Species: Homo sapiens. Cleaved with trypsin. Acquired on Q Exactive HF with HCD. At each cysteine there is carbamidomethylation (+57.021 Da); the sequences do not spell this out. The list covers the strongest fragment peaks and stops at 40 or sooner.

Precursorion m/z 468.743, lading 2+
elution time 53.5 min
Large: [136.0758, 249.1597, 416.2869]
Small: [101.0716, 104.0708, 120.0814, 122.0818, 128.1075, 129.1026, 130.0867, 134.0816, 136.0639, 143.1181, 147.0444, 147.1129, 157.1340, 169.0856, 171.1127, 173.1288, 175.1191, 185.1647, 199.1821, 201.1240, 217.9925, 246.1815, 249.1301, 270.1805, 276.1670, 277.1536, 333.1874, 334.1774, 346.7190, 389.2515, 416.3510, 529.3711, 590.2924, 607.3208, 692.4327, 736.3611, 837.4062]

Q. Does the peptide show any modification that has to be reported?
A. Yes, the peptide carries dioxidation on W4.

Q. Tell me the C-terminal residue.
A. That is arginine (R).

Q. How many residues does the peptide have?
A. The peptide is 7 residues long.

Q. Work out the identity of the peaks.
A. {"736.3611": "y5", "173.1288": "a2", "175.1191": "y1", "837.4062": "y6", "607.3208": "y4", "201.1240": "b2", "590.2924": "y4-NH3", "276.1670": "y2", "389.2515": "y3"}

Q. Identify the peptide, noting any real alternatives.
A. VTEW(+31.99)ITR [fairly confident, 90%]

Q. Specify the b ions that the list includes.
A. b2.

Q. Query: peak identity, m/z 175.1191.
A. m/z 175.1191 = y1; the last residue (R), charge 1+.

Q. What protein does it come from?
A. Msx2-interacting protein (SPEN, Q96T58), residues 2498 to 2504.

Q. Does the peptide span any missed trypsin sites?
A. No missed sites.